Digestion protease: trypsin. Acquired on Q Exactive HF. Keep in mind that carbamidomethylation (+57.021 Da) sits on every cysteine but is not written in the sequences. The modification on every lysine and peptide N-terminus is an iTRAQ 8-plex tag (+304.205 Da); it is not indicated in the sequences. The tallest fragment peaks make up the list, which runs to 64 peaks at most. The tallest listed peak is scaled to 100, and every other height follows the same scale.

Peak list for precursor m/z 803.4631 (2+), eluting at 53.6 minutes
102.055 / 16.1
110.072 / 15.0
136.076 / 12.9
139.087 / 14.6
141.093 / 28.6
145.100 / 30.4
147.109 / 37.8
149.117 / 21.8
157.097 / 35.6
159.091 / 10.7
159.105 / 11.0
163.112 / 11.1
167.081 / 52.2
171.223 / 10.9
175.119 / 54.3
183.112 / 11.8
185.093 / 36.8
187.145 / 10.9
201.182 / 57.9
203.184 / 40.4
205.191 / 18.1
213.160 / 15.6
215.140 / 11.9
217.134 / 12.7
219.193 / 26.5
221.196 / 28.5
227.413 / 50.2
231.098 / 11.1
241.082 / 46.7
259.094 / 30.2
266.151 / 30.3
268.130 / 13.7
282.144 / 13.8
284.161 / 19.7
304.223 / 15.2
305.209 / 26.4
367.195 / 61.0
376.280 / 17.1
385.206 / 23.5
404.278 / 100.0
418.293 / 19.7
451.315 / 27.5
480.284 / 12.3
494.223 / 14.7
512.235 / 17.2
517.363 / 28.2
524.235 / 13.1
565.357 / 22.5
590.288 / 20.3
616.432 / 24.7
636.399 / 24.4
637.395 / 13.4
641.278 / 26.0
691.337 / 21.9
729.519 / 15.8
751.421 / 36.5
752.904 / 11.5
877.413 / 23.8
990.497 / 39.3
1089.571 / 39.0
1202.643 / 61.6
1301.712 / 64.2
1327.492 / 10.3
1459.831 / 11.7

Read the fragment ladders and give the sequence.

The 2+ precursor at m/z 803.4631 corresponds to a neutral mass of 1604.912 Da.

The y series is read from the C-terminus and starts from water plus a proton (19.018):
y1 175.119: +156.101 = R
y? 590.288: +415.169 = an open gap
y? 691.337: +101.049 = T
y? 877.413: +186.076 = W
y? 990.497: +113.084 = L/I
y? 1089.571: +99.074 = V
y? 1202.643: +113.072 = L/I
Subtract the last y ion from the whole peptide (MH+): 403.28 = V with the terminal +304.21

b ladder (N-terminus first), start = proton (1.007):
b1 404.278: +403.271 = V with the terminal +304.21
b2 517.363: +113.085 = L/I
b3 616.432: +99.069 = V
b4 729.519: +113.087 = L/I

The steps fix VLVLWT[gap 415.169]R, where a mass stands for residues that they leave open. L is written for L/I.

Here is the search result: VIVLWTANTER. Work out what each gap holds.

ANTE weighs 415.170, for the gap of 415.169.
Peptide mass: 1604.919 Da (calculated).

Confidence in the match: firm
Interpreted peaks: 404.28 b1+, 1202.64 y10+, 175.12 y1+, 990.50 y8+, 1089.57 y9+, 517.36 b2+, 616.43 b3+, 877.41 y7+, 691.34 y6+, 590.29 y5+, 376.28 a1+, 102.06 imm(E), 729.52 b4+, 159.09 imm(W)